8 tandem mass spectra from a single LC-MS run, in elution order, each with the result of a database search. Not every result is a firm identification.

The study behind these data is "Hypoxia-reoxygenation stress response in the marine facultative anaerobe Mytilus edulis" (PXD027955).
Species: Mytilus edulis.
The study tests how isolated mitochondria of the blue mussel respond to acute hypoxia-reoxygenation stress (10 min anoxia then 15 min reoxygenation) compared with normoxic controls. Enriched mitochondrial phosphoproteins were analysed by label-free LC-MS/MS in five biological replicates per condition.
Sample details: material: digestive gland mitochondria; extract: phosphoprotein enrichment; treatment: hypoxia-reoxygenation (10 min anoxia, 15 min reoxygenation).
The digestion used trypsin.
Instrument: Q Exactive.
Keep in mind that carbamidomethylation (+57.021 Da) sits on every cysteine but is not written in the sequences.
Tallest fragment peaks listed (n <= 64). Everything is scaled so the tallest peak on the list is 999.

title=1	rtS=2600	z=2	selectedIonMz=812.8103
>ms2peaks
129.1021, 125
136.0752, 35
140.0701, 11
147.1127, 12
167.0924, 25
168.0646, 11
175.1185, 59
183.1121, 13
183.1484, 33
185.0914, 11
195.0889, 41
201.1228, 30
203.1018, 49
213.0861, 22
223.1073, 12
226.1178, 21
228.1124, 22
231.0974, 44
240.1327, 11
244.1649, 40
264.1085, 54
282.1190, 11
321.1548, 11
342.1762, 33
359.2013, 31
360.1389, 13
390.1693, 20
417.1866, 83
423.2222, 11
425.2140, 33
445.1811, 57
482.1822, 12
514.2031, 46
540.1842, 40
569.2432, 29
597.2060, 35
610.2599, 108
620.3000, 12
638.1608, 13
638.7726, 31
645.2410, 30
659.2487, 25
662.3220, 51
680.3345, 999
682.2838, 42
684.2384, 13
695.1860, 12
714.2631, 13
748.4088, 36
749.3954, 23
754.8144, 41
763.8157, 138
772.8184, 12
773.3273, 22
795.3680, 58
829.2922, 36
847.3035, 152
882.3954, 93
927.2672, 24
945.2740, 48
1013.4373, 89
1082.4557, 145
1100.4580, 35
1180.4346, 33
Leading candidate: YSGHS[+79.9663]MSDPGTSYR
Certainty: confident, 99%
Lower-ranked matches: none found
Precursor error: +2.2 ppm; Matched intensity: 74%
Peak labels: 175.1185 [y1]; 425.2140 [y3]; 680.3345 [y6]; 795.3680 [y7]; 882.3954 [y8]; 1013.4373 [y9]; 1180.4346 [y10]; 659.2487 [y11^2]; 445.1811 [b4]; 945.2740 [b8]; 321.1548 [y2-NH3]; 662.3220 [y6-H2O]; 1082.4557 [y10-H3PO4]; 610.2599 [y11-H3PO4^2]; 638.7726 [y12-H3PO4^2]; 682.2838 [y13-H3PO4^2]; 514.2031 [b5-H3PO4]; 645.2410 [b6-H3PO4]; 847.3035 [b8-H3PO4]; 927.2672 [b8-H2O]; 223.1073 [a2]; 417.1866 [a4]; 763.8157 [p-H3PO4^2]; 167.0924 [int. GH-CO]; 185.0914 [int. DP-CO]; 195.0889 [int. GH]; 213.0861 [int. DP]; 264.1085 [int. SGH-H2O]; 282.1190 [int. SGH]; 136.0752 [Imm-Y]

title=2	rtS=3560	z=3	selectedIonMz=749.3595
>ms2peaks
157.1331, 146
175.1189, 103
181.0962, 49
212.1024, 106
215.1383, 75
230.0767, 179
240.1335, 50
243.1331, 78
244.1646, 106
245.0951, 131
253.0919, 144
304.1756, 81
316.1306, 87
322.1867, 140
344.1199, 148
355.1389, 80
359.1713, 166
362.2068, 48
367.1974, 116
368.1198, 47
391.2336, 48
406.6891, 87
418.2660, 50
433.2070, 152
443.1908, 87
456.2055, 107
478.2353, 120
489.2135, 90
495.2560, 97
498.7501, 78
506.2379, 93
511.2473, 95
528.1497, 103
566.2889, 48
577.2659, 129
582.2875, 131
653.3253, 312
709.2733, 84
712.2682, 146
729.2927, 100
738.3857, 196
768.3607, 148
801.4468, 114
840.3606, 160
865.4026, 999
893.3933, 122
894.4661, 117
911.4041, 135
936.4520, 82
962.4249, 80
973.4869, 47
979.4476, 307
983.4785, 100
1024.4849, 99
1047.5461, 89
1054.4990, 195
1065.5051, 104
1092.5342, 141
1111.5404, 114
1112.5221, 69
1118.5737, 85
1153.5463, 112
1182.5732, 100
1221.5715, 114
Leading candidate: AIHDCDKAIELNPDSAQGYK selected as M+1
Certainty: confident, 99%
Lower-ranked matches: none found
Matched intensity: 56%
Peak labels: 367.1974 [y3]; 495.2560 [y4]; 566.2889 [y5]; 653.3253 [y6]; 768.3607 [y7]; 865.4026 [y8]; 433.2070 [y8^2]; 979.4476 [y9]; 1092.5342 [y10]; 1221.5715 [y11]; 962.4249 [y17^2]; 322.1867 [b3]; 712.2682 [b6]; 840.3606 [b7]; 911.4041 [b8]; 456.2055 [b8^2]; 1024.4849 [b9]; 1153.5463 [b10]; 577.2659 [b10^2]; 478.2353 [y4-NH3]; 304.1756 [b3-H2O]; 893.3933 [b8-H2O]; 157.1331 [a2]; 212.1024 [int. NP]; 215.1383 [int. IE-CO]; 243.1331 [int. IE]; 253.0919 [int. HD]; 528.1497 [int. HDCD]

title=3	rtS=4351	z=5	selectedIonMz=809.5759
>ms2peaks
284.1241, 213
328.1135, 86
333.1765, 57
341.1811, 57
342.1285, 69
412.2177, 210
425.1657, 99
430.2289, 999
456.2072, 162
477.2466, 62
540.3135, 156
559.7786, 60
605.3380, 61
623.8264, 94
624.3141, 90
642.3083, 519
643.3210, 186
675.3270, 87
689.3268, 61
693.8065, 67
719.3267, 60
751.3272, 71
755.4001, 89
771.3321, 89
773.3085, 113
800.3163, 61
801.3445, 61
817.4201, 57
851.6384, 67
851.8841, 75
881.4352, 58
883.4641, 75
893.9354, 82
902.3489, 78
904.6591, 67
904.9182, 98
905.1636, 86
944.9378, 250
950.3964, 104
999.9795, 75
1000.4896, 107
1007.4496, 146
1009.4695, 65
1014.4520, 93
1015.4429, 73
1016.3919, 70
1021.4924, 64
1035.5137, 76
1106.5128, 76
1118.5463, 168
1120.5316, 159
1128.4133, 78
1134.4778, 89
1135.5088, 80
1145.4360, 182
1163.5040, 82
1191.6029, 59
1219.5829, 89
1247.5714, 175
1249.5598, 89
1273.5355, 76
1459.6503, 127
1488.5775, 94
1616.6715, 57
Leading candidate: KPDDW[+15.9949]DENEKIDDPADKKPEDWDKPEHIPDPDAK
Certainty: likely, 70%
Lower-ranked matches: none found
Peak labels: 333.1765 [y3]; 430.2289 [y4]; 642.3083 [y6]; 755.4001 [y7]; 1021.4924 [y9]; 1118.5463 [y10]; 559.7786 [y10^2]; 623.8264 [y11^2]; 944.9378 [y16^2]; 341.1811 [b3]; 456.2072 [b4]; 773.3085 [b6]; 902.3489 [b7]; 1016.3919 [b8]; 1145.4360 [b9]; 1273.5355 [b10]; 693.8065 [b11^2]; 751.3272 [b12^2]; 1616.6715 [b13]; 950.3964 [b16^2]; 1014.4520 [b17^2]; 719.3267 [b18^3]; 412.2177 [y4-H2O]; 999.9795 [y17-H2O^2]; 1128.4133 [b9-NH3]; 800.3163 [b13-NH3^2]; 284.1241 [int. DPA]; 328.1135 [int. PDD]; 342.1285 [int. PED]; 425.1657 [int. PDPD]; 477.2466 [int. PEHI]; 540.3135 [int. PADKK]; 689.3268 [int. PEHIPD]; 771.3321 [int. PEDWDK]; 1000.4896 [y17-H2O^2 iso1]

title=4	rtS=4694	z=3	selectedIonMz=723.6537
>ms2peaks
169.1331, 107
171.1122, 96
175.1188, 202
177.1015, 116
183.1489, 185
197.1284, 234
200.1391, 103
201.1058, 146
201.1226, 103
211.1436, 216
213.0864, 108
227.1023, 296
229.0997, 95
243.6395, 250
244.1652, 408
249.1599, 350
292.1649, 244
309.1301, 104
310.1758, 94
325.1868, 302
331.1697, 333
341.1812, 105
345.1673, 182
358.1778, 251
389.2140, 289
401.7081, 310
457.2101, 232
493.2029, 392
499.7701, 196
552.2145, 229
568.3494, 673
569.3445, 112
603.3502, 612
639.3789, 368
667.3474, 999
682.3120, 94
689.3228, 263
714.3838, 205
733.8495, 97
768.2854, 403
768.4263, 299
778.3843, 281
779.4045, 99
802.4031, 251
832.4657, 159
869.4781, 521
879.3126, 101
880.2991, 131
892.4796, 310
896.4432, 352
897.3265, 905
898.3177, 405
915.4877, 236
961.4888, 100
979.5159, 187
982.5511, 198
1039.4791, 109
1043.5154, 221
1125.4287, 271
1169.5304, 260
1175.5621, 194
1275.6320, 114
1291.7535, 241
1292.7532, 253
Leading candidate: NGHNETDEPMFTQPLM[+15.9949]YK selected as M+1
Certainty: confident, 99%
Lower-ranked matches: none found
Matched intensity: 34%
Peak labels: 310.1758 [y2]; 457.2101 [y3]; 667.3474 [y5]; 896.4432 [y7]; 1043.5154 [y8]; 309.1301 [b3]; 552.2145 [b5]; 768.2854 [b7]; 897.3265 [b8]; 1125.4287 [b10]; 292.1649 [y2-H2O]; 603.3502 [y5-CH4SO]; 778.3843 [y6-NH3]; 979.5159 [y8-CH4SO]; 879.3126 [b8-H2O]; 880.2991 [b8-NH3]; 358.1778 [int. PLM[+15.9949]]

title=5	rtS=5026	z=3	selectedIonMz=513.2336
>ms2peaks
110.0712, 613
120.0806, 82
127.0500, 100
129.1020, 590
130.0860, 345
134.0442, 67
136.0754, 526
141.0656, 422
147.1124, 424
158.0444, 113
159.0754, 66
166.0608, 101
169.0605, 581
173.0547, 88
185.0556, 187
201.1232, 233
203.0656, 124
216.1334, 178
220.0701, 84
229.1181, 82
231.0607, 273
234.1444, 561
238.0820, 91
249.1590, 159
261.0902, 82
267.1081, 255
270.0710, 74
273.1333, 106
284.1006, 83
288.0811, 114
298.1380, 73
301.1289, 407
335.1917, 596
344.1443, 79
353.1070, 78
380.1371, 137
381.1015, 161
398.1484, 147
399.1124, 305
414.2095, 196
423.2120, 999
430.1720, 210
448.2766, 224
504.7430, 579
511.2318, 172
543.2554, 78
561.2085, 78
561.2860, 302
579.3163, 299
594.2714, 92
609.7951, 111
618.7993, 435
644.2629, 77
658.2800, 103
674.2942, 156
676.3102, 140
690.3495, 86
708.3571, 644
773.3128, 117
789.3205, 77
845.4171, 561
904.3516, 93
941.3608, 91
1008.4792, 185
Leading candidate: EGN[+0.9840]DLYHEMITSK
Certainty: confident, 99%
Lower-ranked matches: none found
Precursor error: +1.5 ppm; Matched intensity: 83%
Peak labels: 147.1124 [y1]; 234.1444 [y2]; 335.1917 [y3]; 448.2766 [y4]; 579.3163 [y5]; 708.3571 [y6]; 845.4171 [y7]; 423.2120 [y7^2]; 1008.4792 [y8]; 504.7430 [y8^2]; 561.2860 [y9^2]; 618.7993 [y10^2]; 676.3102 [y11^2]; 129.1020 [y1-H2O]; 130.0860 [y1-NH3]; 216.1334 [y2-H2O]; 690.3495 [y6-H2O]; 414.2095 [y7-H2O^2]; 609.7951 [y10-H2O^2]; 169.0605 [b2-H2O]; 399.1124 [b4-H2O]; 941.3608 [b8-H2O]; 644.2629 [b11-NH3^2]; 159.0754 [a2]; 173.0547 [int. GN[+0.9840]]; 201.1232 [int. DL-CO]; 203.0656 [int. N[+0.9840]D-CO]; 229.1181 [int. DL]; 231.0607 [int. N[+0.9840]D]; 261.0902 [int. EM]; 267.1081 [int. HE]; 273.1333 [int. YH-CO]; 288.0811 [int. GN[+0.9840]D]; 301.1289 [int. YH]; 344.1443 [int. N[+0.9840]DL]; 380.1371 [int. HEM-H2O]; 398.1484 [int. HEM]; 430.1720 [int. YHE]; 511.2318 [int. HEMI]; 543.2554 [int. LYHE]; 561.2085 [int. YHEM]; 110.0712 [Imm-H]; 136.0754 [Imm-Y]

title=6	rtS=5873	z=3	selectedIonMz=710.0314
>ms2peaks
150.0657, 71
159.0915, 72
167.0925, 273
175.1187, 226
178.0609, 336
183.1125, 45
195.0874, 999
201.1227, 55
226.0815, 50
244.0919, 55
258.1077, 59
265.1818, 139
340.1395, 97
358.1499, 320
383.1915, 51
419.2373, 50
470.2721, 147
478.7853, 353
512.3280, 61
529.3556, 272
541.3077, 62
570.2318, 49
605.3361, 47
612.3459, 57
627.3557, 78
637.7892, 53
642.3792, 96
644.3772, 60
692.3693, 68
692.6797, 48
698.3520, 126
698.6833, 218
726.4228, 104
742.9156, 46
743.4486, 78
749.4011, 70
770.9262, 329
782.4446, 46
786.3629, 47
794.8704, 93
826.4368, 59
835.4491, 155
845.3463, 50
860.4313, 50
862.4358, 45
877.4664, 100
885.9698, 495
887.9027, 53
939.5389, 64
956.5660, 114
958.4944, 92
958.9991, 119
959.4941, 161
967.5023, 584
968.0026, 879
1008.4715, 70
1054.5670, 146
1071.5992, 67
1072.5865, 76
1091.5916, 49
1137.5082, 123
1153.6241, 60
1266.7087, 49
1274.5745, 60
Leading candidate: GHYTEGAELVDNVVDVVRR
Certainty: likely, 75%
Lower-ranked matches: none found
Peak labels: 175.1187 [y1]; 529.3556 [y4]; 265.1818 [y4^2]; 644.3772 [y5]; 743.4486 [y6]; 956.5660 [y8]; 478.7853 [y8^2]; 1071.5992 [y9]; 642.3792 [y11^2]; 770.9262 [y14^2]; 835.4491 [y15^2]; 885.9698 [y16^2]; 967.5023 [y17^2]; 195.0874 [b2]; 358.1499 [b3]; 845.3463 [b8]; 512.3280 [y4-NH3]; 627.3557 [y5-NH3]; 726.4228 [y6-NH3]; 939.5389 [y8-NH3]; 470.2721 [y8-NH3^2]; 1054.5670 [y9-NH3]; 1153.6241 [y10-NH3]; 1266.7087 [y11-NH3]; 826.4368 [y15-H2O^2]; 877.4664 [y16-NH3^2]; 958.4944 [y17-H2O^2]; 958.9991 [y17-NH3^2]; 340.1395 [b3-H2O]; 570.2318 [b5-H2O]; 167.0925 [a2]; 258.1077 [int. EGA]; 959.4941 [y17-NH3^2 iso1]; 968.0026 [y17^2 iso1]

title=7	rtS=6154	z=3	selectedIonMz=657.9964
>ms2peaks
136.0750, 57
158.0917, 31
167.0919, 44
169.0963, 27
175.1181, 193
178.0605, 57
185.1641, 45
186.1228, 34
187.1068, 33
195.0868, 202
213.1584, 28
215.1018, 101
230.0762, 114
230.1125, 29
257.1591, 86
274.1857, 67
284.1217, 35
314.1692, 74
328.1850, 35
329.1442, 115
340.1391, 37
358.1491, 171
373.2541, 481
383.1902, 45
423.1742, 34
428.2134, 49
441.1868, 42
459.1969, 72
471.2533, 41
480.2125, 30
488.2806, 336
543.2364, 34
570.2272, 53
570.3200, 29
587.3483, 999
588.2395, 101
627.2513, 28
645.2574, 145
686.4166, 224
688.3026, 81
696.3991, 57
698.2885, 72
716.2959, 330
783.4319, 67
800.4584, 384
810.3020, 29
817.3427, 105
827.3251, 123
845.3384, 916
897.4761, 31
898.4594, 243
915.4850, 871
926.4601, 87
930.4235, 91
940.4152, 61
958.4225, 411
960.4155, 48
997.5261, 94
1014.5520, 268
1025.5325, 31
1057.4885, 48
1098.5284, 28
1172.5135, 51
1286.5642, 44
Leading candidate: GHYTEGAELVDNVVDVVR
Certainty: likely, 75%
Lower-ranked matches: none found
Peak labels: 175.1181 [y1]; 274.1857 [y2]; 373.2541 [y3]; 488.2806 [y4]; 587.3483 [y5]; 686.4166 [y6]; 800.4584 [y7]; 915.4850 [y8]; 1014.5520 [y9]; 195.0868 [b2]; 358.1491 [b3]; 459.1969 [b4]; 588.2395 [b5]; 645.2574 [b6]; 716.2959 [b7]; 845.3384 [b8]; 423.1742 [b8^2]; 958.4225 [b9]; 1057.4885 [b10]; 1172.5135 [b11]; 1286.5642 [b12]; 158.0917 [y1-NH3]; 257.1591 [y2-NH3]; 471.2533 [y4-NH3]; 570.3200 [y5-NH3]; 783.4319 [y7-NH3]; 897.4761 [y8-H2O]; 898.4594 [y8-NH3]; 997.5261 [y9-NH3]; 340.1391 [b3-H2O]; 441.1868 [b4-H2O]; 570.2272 [b5-H2O]; 627.2513 [b6-H2O]; 698.2885 [b7-H2O]; 827.3251 [b8-H2O]; 940.4152 [b9-H2O]; 167.0919 [a2]; 688.3026 [a7]; 817.3427 [a8]; 930.4235 [a9]; 185.1641 [int. LV-CO]; 187.1068 [int. VD-CO]; 213.1584 [int. LV]; 215.1018 [int. VD]; 230.0762 [int. DN]; 314.1692 [int. AEL]; 328.1850 [int. LVD]; 329.1442 [int. VDN]; 428.2134 [int. VDNV]; 136.0750 [Imm-Y]

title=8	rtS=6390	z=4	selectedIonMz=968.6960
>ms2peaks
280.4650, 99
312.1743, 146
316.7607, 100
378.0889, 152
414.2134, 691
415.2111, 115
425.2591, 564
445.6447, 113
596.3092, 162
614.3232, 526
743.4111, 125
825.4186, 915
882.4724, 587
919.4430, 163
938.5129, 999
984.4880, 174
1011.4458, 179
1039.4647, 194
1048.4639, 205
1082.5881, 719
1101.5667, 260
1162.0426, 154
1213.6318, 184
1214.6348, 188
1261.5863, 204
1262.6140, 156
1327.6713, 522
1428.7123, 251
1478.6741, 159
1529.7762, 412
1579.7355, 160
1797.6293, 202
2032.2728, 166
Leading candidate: IHYISPNIYCCGAGTAADTEM[+15.9949]TTNMISSQLELHR selected as M+1
Certainty: probable, 90%
Lower-ranked matches: none found
Matched intensity: 79%
Peak labels: 312.1743 [y2]; 425.2591 [y3]; 882.4724 [y7]; 1082.5881 [y9]; 1213.6318 [y10]; 1327.6713 [y11]; 1428.7123 [y12]; 1529.7762 [y13]; 1011.4458 [y17^2]; 414.2134 [b3]; 614.3232 [b5]; 825.4186 [b7]; 938.5129 [b8]; 1101.5667 [b9]; 1261.5863 [b10]; 1478.6741 [b12]; 596.3092 [b5-H2O]; 378.0889 [int. CCG]; 1214.6348 [y10 iso1]